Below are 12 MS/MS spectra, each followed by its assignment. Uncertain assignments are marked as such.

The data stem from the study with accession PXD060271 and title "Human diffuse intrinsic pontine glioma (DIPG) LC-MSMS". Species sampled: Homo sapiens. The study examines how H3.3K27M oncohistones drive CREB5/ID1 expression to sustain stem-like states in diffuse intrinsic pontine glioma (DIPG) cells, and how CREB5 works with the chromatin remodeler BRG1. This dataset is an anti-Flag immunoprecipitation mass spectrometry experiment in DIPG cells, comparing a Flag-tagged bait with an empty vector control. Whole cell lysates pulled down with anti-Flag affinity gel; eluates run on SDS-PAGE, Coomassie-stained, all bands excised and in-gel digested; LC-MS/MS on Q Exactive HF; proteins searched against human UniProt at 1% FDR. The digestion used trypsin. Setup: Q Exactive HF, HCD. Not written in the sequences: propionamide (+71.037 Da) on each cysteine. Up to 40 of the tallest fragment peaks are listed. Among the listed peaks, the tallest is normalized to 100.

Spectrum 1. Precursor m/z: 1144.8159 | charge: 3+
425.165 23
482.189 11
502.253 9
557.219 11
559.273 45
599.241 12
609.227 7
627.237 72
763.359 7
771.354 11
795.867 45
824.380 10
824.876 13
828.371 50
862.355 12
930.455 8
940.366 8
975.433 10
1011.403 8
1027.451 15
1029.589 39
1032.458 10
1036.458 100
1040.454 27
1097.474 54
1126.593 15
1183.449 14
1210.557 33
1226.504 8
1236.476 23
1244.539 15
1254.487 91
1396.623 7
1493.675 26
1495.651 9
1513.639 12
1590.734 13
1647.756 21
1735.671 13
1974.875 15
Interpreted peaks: nothing assigned
Call: unknown

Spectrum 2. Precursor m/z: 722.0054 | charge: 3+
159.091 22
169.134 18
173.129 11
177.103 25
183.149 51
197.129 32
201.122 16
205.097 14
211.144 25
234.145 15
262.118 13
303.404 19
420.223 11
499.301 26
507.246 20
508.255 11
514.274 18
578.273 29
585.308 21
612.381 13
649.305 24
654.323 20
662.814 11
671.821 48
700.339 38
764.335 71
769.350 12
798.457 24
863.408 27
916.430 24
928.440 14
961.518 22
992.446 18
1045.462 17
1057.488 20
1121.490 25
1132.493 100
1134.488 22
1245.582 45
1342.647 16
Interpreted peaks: nothing assigned
Call: unidentified

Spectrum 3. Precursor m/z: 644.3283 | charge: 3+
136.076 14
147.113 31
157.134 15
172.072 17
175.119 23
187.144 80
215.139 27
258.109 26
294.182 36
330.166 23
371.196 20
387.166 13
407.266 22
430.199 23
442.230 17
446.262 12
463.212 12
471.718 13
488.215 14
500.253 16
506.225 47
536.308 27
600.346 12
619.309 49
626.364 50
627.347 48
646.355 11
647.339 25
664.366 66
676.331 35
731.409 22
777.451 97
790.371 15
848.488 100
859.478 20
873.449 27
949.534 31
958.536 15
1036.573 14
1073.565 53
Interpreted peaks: nothing assigned
Call: not identified

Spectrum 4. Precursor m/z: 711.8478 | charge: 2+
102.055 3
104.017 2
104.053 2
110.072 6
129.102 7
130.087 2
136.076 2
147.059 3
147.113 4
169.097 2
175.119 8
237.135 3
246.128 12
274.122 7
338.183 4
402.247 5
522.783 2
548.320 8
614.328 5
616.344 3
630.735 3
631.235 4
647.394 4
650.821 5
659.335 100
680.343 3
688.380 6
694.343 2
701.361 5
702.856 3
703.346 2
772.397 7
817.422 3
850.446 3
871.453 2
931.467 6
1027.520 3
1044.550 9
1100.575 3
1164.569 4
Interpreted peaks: nothing assigned
Call: unidentified

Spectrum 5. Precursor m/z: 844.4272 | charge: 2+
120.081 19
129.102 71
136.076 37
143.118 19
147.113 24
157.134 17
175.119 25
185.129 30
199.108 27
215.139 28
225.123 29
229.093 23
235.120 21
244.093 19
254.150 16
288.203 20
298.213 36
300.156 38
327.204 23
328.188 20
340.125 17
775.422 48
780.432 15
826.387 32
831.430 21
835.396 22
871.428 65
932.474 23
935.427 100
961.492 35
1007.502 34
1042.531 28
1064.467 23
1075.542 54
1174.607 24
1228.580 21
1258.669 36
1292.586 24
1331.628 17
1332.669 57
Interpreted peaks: nothing assigned
Call: no peptide assigned

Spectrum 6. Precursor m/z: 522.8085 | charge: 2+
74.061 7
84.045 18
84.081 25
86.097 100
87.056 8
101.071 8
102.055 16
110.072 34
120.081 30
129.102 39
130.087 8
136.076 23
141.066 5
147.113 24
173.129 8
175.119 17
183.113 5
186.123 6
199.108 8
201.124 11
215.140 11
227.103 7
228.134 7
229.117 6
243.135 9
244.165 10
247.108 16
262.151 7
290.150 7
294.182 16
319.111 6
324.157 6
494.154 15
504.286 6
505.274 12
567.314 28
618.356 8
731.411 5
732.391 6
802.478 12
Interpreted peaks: 175.119 (y1), 505.274 (y4), 618.356 (y5), 802.478 (y7), 243.135 (b2), 215.140 (a2), 74.061 (imm. T), 84.045 (imm. E-H2O), 86.097 (imm. L/I), 101.071 (imm. Q), 102.055 (imm. E)
Call: LEALITQTR
ID confidence: 70%
Also possible: -

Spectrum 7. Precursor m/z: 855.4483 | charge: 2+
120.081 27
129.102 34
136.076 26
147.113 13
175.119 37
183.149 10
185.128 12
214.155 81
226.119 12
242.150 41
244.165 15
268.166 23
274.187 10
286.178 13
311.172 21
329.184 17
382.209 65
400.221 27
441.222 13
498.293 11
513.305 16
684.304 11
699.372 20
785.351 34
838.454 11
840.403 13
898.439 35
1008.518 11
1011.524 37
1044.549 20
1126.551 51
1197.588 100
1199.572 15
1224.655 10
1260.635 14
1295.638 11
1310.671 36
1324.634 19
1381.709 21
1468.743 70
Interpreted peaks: 175.119 (y1), 1199.572 (y11), 1295.638 (y12-NH3), 136.076 (imm. Y)
Call: IGVQLTDSAYVVASMR
ID confidence: 45%
Also possible: -

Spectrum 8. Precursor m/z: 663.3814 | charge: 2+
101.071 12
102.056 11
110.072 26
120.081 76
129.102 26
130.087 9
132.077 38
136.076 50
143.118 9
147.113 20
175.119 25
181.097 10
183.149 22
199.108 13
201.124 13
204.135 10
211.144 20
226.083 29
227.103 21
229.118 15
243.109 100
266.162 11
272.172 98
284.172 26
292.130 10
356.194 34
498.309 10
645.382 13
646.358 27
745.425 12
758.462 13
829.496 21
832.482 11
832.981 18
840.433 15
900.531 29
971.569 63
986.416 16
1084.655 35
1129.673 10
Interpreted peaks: nothing assigned
Call: no confident match

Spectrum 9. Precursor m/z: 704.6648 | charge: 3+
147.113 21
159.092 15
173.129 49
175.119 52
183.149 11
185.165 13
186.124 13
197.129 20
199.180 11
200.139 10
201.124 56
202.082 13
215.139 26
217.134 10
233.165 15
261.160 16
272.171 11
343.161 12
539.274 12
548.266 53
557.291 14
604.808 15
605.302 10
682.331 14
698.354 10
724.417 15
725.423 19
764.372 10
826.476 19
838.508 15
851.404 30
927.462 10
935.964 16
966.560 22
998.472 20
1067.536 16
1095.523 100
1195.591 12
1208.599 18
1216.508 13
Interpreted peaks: nothing assigned
Call: no confident match

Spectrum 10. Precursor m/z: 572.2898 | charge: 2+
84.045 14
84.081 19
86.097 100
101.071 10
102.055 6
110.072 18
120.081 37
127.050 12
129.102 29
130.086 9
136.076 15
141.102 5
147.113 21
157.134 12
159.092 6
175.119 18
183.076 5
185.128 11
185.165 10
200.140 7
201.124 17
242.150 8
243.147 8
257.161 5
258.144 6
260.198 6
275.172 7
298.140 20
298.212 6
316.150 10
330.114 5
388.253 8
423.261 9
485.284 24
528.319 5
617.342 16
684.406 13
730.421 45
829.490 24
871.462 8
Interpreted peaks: nothing assigned
Call: not identified

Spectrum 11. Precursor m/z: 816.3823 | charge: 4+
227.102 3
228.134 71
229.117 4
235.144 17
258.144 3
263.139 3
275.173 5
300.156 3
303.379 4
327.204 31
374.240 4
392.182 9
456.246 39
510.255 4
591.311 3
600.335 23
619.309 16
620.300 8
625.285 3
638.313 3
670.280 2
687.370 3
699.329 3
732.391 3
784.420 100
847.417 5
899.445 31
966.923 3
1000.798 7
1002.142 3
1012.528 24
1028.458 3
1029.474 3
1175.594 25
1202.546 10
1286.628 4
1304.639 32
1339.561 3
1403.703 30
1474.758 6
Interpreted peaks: 699.329 (y6), 1028.458 (y9), 1339.561 (y11), 670.280 (y11++), 1202.546 (y22++), 1000.798 (y28+++), 263.139 (b2), 235.144 (a2)
Call: YVSGDVTHPQAGAEDALIVHCVDDSGHWGR
ID confidence: 60%
Also possible: -

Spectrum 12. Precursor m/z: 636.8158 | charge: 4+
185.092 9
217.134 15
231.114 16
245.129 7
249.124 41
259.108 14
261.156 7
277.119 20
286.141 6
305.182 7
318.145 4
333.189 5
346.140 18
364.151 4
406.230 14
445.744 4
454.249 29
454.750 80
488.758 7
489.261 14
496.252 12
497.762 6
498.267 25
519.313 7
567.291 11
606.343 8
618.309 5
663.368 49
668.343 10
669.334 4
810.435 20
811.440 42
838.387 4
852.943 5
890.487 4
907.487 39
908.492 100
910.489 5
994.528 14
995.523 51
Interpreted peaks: nothing assigned
Call: no reliable match